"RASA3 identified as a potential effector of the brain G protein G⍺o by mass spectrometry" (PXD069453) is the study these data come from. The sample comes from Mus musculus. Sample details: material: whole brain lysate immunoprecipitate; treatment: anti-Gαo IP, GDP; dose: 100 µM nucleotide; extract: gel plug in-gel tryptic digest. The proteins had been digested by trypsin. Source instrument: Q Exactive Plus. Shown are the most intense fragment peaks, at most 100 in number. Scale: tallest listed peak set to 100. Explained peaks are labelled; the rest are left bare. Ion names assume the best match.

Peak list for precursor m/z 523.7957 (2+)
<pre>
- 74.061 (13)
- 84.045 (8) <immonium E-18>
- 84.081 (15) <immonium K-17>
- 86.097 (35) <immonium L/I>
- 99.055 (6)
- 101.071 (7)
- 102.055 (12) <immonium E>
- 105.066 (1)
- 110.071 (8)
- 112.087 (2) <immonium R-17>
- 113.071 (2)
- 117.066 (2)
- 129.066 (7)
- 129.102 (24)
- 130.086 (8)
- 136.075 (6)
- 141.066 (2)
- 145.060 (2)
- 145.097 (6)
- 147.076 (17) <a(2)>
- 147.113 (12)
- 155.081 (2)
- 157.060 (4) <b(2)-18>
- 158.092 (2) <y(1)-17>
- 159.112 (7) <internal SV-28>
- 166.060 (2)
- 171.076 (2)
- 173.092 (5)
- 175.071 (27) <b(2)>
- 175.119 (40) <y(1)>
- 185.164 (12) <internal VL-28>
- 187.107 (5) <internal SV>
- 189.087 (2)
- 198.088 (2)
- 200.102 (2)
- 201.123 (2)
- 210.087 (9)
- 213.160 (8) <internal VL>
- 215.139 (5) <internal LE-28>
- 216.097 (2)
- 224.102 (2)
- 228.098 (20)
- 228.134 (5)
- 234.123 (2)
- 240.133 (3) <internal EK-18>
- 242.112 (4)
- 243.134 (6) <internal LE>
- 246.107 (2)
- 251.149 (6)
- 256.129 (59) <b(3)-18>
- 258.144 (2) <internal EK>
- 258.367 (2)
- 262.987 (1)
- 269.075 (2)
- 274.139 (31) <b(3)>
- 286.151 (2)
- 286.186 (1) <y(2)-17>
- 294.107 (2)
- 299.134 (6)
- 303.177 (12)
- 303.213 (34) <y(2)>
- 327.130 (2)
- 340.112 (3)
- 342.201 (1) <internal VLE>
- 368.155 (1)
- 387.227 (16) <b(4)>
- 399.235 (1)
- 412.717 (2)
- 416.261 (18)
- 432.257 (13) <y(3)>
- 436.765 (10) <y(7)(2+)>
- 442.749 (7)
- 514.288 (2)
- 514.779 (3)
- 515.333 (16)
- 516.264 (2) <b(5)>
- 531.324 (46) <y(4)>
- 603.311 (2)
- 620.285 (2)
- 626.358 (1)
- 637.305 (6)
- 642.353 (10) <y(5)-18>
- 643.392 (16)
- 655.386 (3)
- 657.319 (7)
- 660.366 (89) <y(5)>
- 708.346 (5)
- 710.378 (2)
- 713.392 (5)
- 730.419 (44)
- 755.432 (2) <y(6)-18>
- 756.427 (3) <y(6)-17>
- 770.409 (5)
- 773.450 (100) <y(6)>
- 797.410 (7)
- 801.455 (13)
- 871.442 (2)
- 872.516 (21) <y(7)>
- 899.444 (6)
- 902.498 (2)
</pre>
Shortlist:
#1 SSVLEVEKR [almost certain, 99%]
Molecular formula: C44H79N13O16 | Monoisotopic mass: 1045.5768 Da | Explained intensity: 63% | Backbone bonds with an ion: 7 of 8 | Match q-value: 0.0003 | Protein: Protein phosphatase 1 regulatory subunit 12B (Ppp1r12b, Q8BG95) | Position in protein: 923-931 | Species: Mus musculus | Measured neutral mass: 1045.577 Da
Looks chimeric with: GSTASQVLQR (2+), giving b(2) 145.060, b(3) 246.107, y(2) 303.177, y(3) 416.261, y(4) 515.333, y(5) 643.392, y(6) 730.419, y(7) 801.455, y(8) 902.498